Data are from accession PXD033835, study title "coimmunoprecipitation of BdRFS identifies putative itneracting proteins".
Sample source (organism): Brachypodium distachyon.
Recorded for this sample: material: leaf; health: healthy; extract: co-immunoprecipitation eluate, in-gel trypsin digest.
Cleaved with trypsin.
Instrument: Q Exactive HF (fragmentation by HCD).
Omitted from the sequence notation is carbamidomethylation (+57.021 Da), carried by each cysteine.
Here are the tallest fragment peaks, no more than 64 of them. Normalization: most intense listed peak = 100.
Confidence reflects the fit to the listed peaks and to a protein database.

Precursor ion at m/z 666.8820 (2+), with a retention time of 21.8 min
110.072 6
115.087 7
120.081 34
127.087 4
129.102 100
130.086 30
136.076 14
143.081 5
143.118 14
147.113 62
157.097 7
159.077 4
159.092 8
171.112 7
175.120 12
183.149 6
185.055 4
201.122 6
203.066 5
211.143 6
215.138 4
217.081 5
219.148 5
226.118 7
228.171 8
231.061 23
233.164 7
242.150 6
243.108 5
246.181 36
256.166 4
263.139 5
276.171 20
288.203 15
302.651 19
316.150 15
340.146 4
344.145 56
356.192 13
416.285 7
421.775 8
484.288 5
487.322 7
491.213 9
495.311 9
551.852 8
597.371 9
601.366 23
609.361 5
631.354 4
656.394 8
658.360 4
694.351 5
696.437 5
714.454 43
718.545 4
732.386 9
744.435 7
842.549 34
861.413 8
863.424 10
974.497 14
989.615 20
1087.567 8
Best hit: DDLFKINAGIVK
Probability correct: 99%
Could also be: nothing close
Calculated monoisotopic mass: 1331.7449 Da
Error: +3.4 ppm
Share of listed intensity explained: 74%
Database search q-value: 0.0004
Species: Brachypodium distachyon
Peak labels:
  147.113 y1+
  246.181 y2+
  416.285 y4+
  487.322 y5+
  601.366 y6+
  714.454 y7+
  842.549 y8+
  421.775 y8++
  989.615 y9+
  495.311 y9++
  551.852 y10++
  609.361 y11++
  231.061 b2+
  344.145 b3+
  491.213 b4+
  732.386 b6+
  974.497 b9+
  1087.567 b10+
  129.102 y1-H2O+
  130.086 y1-NH3+
  228.171 y2-H2O+
  203.066 a2+
  316.150 a3+
  658.360 prec-NH3++
  143.118 int. GI-CO
  171.112 int. GI
  242.150 int. AGI
  243.108 int. NAG
  276.171 int. FK
  356.192 int. INAG
  120.081 immonium F